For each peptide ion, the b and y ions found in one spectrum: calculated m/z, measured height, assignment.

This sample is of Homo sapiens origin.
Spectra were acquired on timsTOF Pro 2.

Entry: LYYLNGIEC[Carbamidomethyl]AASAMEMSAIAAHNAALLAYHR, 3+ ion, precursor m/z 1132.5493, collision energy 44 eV
312.178	23	y2
440.218	51	b3
553.302	49	b4
583.315	28	y10^2
618.833	100	y11^2
659.362	26	y5
837.451	58	b7
1064.525	65	y20^2
1135.562	26	y22^2
1197.561	86	b10
1215.577	86	y23^2
1268.598	23	b11
1336.641	53	y25^2

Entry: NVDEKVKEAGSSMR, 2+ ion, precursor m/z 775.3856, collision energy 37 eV
329.146	77	b3
458.188	100	b4
480.223	42	y4
537.245	68	y5
586.283	60	b5
608.282	88	y6
685.352	53	b6
737.325	46	y7
813.446	19	b7
865.420	21	y8
942.489	56	b8
964.488	61	y9
1092.583	82	y10
1336.653	96	y12
1375.652	18	b13

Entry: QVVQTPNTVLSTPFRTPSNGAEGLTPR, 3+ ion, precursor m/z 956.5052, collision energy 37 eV
228.134	85	b2
272.172	22	y2
327.203	78	b3
455.261	77	b4
556.309	40	b5
800.416	100	y15^2
800.426	75	y8
894.455	35	y17^2
950.997	37	y18^2
967.521	15	b9
1000.532	38	y19^2
1051.055	35	y20^2
1080.605	18	b10
1156.603	92	y22^2
1207.127	65	y23^2
1271.156	68	y24^2
1320.691	37	y25^2

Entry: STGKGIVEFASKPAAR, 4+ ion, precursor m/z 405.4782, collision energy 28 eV
271.674	34	y5^2
317.193	49	y3
414.246	100	y4
424.243	46	y8^2
431.225	21	b5
542.341	37	y5
544.309	27	b6
629.373	18	y6
700.410	52	y7
847.478	8	y8
976.521	47	y9
1245.695	20	y12

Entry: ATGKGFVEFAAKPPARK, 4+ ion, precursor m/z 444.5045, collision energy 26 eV
284.682	35	y5^2
419.767	36	y8^2
469.243	16	b9^2
471.304	23	y4
493.301	29	y9^2
557.822	41	y10^2
562.298	20	b6
568.357	100	y5
604.327	31	b12^2
661.367	7	b7
696.452	39	y6
709.401	22	y13^2
767.489	17	y7
790.409	46	b8
838.526	8	y8
937.478	33	b9
985.594	18	y9

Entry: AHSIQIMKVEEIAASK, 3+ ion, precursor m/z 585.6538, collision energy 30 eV
209.103	49	b2
234.145	44	y2
296.135	58	b3
305.182	24	y3
374.198	47	y7^2
376.219	53	y4
391.205	48	b7^2
409.219	63	b4
487.779	30	y9^2
537.278	100	b5
553.300	21	y10^2
569.308	9	b10^2
609.842	69	y11^2
618.346	55	y6
633.829	54	b11^2
650.362	55	b6
673.871	44	y12^2
690.371	28	b12^2
730.413	10	y13^2
747.388	80	y7
773.929	49	y14^2
781.403	34	b7
842.459	35	y15^2
846.457	9	y8
974.552	9	y9
1105.592	19	y10
1218.676	10	y11
1346.735	11	y12

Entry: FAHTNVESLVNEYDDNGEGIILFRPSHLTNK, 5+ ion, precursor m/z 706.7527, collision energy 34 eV
356.172	21	b3
362.203	39	y3
400.190	32	b7^2
443.706	37	b8^2
457.219	18	b4
475.287	17	y4
476.770	29	y8^2
500.248	82	b9^2
549.783	44	b10^2
550.304	23	y9^2
571.262	33	b5
606.804	61	b11^2
606.846	29	y10^2
612.346	15	y5
663.388	100	y11^2
670.331	18	b6
671.325	7	b12^2
719.930	46	y12^2
748.441	46	y13^2
796.431	27	y7
799.373	16	b7
812.962	27	y14^2
841.473	29	y15^2
886.405	18	b8
898.494	44	y16^2
952.532	7	y8
956.008	16	y17^2
999.489	44	b9
1013.521	7	y18^2
1017.937	15	b18^2
1095.053	15	y19^2
1098.558	20	b10
1099.601	14	y9
1159.574	33	y20^2
1212.685	7	y10
1266.130	7	y22^2